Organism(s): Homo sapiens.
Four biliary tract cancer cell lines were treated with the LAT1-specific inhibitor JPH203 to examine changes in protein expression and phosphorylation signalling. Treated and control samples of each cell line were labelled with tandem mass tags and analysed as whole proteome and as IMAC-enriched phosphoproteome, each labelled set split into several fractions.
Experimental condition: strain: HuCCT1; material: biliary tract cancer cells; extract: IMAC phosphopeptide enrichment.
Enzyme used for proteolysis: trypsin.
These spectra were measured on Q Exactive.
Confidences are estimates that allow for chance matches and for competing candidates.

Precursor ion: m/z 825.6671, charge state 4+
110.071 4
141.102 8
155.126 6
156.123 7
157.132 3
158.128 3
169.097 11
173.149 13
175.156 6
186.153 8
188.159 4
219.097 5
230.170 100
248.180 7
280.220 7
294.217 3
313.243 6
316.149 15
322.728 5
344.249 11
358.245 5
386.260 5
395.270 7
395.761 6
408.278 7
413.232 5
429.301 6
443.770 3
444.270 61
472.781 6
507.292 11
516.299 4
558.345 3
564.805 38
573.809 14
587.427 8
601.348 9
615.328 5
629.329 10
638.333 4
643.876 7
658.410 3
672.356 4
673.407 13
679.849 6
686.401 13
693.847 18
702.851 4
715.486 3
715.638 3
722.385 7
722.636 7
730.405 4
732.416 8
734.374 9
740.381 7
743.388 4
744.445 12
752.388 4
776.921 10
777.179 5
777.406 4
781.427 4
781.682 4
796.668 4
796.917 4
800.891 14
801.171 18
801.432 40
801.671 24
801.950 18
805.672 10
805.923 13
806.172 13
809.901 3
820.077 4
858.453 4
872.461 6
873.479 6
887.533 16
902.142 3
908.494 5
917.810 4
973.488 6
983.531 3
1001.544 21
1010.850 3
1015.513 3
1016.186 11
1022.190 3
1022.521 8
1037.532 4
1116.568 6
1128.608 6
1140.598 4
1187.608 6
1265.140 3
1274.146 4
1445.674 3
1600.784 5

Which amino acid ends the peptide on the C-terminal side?
The residue is glutamate (E).

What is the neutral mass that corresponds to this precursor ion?
3298.639 Da [(m/z − 1.00728) × 4].

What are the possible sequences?
1. (+229.16)-K(+229.16)GAGDGS(+79.97)DEEVDGK(+229.16)ADGAEAK(+229.16)PAE, near certain

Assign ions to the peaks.
* 219.097 = y2
* 230.170 = intact tag
* 294.217 = b1^2+
* 316.149 = y3
* 322.728 = b2^2+
* 358.245 = b3^2+
* 444.270 = b5^2+
* 472.781 = b6^2+
* 507.292 = b7-H3PO4^2+
* 558.345 = int(EAK(+229.16))
* 564.805 = b8-H3PO4^2+
* 587.427 = b1
* 601.348 = int(DGK(+229.16)A)
* 629.329 = b9-H3PO4^2+
* 673.407 = y4
* 693.847 = b10-H3PO4^2+
* 715.486 = b3
* 743.388 = b11-H3PO4^2+
* 744.445 = y5
* 800.891 = b12-H3PO4^2+
* 801.171 = precursor-H3PO4^4+
* 873.479 = y6
* 887.533 = b5
* 908.494 = y14^2+
* 983.531 = y8-H2O
* 1001.544 = y8
* 1037.532 = y16^2+
* 1116.568 = y9
* 1128.608 = b8-H3PO4
* 1187.608 = y10
* 1265.140 = b20-H3PO4^2+
* 1600.784 = b12-H3PO4

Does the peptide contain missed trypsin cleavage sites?
Total missed: 2 (after K1 and K14).